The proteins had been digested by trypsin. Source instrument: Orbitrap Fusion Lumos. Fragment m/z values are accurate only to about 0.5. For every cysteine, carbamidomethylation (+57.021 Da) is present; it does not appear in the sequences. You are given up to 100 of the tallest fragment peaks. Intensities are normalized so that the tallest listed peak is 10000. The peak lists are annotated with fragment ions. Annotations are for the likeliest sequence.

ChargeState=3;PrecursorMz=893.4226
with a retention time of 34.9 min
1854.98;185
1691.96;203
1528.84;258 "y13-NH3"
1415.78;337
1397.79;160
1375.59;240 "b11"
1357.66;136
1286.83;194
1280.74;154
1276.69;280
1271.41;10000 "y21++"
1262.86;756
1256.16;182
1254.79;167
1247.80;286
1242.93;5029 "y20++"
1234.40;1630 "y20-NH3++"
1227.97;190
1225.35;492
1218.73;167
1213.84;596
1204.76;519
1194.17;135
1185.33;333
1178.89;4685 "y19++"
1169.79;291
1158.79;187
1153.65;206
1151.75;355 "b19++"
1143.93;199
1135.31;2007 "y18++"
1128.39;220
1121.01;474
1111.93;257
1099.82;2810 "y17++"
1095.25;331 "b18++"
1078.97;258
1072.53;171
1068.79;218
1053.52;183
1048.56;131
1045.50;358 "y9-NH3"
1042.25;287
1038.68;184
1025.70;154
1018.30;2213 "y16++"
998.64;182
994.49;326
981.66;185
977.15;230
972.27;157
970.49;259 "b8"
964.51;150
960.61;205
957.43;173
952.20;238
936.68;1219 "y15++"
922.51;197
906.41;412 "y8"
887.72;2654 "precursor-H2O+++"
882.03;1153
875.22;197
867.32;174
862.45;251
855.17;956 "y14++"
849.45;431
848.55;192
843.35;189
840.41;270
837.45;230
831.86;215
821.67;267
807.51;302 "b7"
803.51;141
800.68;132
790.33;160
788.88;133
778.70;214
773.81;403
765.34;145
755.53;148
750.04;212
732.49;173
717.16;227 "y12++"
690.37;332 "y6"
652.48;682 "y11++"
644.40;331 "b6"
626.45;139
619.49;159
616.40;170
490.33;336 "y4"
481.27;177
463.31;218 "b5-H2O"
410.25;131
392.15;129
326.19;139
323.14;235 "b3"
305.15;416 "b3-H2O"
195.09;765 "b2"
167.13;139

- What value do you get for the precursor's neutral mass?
  Neutral mass: 2677.246 Da; formula: (m/z − 1.00728) × 3.

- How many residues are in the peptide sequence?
  Its length is 22 residues.

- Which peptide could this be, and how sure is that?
  HGQSAYYYYLEQLRSEAEISRD (confidence 0.99)

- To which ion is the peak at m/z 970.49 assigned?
  Identity of m/z 970.49: b8 - the first 8 residues (HGQSAYYY), charge 1+.